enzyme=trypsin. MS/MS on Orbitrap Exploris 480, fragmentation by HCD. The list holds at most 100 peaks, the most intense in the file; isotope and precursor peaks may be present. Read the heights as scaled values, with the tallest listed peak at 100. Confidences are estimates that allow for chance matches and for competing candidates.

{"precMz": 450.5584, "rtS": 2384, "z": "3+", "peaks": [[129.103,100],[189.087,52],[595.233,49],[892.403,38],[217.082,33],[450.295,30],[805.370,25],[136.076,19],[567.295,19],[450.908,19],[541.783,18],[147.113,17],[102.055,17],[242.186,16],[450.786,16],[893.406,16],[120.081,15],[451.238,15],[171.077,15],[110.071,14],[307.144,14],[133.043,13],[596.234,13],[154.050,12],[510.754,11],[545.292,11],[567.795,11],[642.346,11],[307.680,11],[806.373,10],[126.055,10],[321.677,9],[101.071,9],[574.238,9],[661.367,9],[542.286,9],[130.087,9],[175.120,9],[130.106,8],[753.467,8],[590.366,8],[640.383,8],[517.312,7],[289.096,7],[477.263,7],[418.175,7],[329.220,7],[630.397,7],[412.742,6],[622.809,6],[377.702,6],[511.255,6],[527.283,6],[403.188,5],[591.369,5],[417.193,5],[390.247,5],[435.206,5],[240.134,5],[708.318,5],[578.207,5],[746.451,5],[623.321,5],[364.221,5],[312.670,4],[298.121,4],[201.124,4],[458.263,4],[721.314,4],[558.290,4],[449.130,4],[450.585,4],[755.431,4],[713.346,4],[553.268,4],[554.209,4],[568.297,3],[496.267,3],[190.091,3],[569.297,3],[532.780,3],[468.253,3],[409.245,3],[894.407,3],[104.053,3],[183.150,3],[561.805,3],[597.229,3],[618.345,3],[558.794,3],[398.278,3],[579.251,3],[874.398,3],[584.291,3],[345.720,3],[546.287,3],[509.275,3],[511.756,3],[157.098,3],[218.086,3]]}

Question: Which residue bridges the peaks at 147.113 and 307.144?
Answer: Delta = 160.031; match: cysteine (C) with carbamidomethylation (residue mass 160.031).

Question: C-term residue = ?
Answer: K (lysine).

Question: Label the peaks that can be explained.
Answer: 147.113 y1 +K, 307.144 y2 +C[Carbamidomethyl], 435.206 y3 +Q, 595.233 y4 +C[Carbamidomethyl], 298.121 y4^2, 708.318 y5 +I, 805.370 y6 +P, 403.188 y6^2, 892.403 y7 +S, 510.754 y8^2 +K, 567.295 y9^2 +L, 217.082 b2 +SE, 458.263 b4 +LK, 545.292 b5 +S, 642.346 b6 +P, 321.677 b6^2, 755.431 b7 +I, 129.103 y1-18, 130.087 y1-17, 417.193 y3-18, 418.175 y3-17, 578.207 y4-17, 874.398 y7-18, 558.290 y9-18^2, 622.809 y10-18^2, 527.283 b5-18, 312.670 b6-18^2, 189.087 a2, 242.186 LK internal, 289.096 C[Carbamidomethyl]Q internal, 329.220 LKS internal, 449.130 C[Carbamidomethyl]QC[Carbamidomethyl] internal, 101.071 imm. Q, 102.055 imm. E, 133.043 imm. C(cam), 130.106 y1-18 M+1, 190.091 a2 M+1, 218.086 b2 M+1, 511.255 y8^2 M+1, 511.756 y8^2 M+2, 558.794 y9-18^2 M+1, 567.795 y9^2 M+1, 568.297 y9^2 M+2, 596.234 y4 M+1, 806.373 y6 M+1, 893.406 y7 M+1, 894.407 y7 M+2

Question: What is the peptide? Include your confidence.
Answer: SELKSPIC[Carbamidomethyl]QC[Carbamidomethyl]K (0.99)

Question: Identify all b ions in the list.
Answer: b2, b4, b5, b6 and b7.